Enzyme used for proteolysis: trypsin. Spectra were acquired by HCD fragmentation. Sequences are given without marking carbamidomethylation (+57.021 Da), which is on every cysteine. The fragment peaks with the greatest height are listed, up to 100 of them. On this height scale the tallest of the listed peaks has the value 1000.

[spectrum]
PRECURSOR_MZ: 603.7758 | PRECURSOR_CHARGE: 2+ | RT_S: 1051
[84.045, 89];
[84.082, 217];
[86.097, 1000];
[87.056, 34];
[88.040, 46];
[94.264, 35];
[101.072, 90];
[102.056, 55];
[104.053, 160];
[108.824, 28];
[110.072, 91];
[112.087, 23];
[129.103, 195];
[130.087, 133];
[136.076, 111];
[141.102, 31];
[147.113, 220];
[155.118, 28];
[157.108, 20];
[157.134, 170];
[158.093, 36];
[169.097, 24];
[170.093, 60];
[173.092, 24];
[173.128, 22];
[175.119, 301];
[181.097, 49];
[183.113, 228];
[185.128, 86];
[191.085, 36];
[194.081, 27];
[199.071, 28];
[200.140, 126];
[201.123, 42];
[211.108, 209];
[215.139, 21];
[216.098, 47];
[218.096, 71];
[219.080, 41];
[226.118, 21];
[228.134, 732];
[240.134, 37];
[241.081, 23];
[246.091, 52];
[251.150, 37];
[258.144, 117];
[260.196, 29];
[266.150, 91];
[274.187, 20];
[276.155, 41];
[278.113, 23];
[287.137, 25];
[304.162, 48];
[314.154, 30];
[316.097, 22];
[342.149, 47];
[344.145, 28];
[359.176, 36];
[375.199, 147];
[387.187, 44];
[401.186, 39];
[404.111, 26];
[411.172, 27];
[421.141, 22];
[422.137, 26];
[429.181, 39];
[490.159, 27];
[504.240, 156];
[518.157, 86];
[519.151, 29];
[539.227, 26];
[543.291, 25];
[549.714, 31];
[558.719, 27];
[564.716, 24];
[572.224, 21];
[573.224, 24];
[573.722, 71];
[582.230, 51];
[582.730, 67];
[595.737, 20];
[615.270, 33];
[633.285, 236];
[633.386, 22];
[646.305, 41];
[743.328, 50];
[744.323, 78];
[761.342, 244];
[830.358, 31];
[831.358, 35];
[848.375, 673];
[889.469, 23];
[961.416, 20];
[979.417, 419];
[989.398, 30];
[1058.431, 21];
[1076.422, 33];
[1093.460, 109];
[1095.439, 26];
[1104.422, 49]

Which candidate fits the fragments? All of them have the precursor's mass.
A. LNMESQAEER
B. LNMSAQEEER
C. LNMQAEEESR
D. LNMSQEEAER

Which one? D, LNMSQEEAER.

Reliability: 99%
Annotation:
m/z 175.119: y1+
m/z 304.162: y2+
m/z 375.199: y3+
m/z 504.240: y4+
m/z 633.285: y5+
m/z 761.342: y6+
m/z 848.375: y7+
m/z 979.417: y8+
m/z 1093.460: y9+
m/z 228.134: b2+
m/z 359.176: b3+
m/z 157.108: y1-H2O+
m/z 158.093: y1-NH3+
m/z 287.137: y2-NH3+
m/z 615.270: y5-H2O+
m/z 743.328: y6-H2O+
m/z 744.323: y6-NH3+
m/z 830.358: y7-H2O+
m/z 211.108: b2-NH3+
m/z 342.149: b3-NH3+
m/z 429.181: b4-NH3+
m/z 200.140: a2+
m/z 191.085: internal-MS-CO
m/z 216.098: internal-SQ
m/z 218.096: internal-NM-CO
m/z 219.080: internal-MS
m/z 246.091: internal-NM
m/z 84.045: immonium E-H2O
m/z 86.097: immonium L/I
m/z 87.056: immonium N
m/z 101.072: immonium Q
m/z 102.056: immonium E
m/z 104.053: immonium M
m/z 112.087: immonium R-NH3